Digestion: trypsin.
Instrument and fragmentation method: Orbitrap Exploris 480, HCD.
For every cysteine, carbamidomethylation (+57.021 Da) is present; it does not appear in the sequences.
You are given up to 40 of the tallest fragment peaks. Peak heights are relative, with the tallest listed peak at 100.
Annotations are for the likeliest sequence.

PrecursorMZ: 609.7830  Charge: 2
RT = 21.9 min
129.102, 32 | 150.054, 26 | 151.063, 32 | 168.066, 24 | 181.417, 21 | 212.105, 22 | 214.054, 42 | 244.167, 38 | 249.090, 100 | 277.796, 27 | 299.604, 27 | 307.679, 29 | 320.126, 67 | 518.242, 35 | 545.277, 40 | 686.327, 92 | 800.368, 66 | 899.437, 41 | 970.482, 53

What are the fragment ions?
244.167 -> y2 +PK, 518.242 -> y4 +CN, 686.327 -> y6 +PA, 800.368 -> y7 +N, 899.437 -> y8 +V, 970.482 -> y9 +A, 249.090 -> b2 +TM[+15.9949], 320.126 -> b3 +A, 129.102 -> y1-18, 212.105 -> int(NP)

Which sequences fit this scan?
TM[+15.9949]AVNPACNPK
P(correct): 99%

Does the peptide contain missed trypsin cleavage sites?
Count: 0.

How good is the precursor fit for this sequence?
The expected m/z is 609.7839, making the error -1.5 ppm.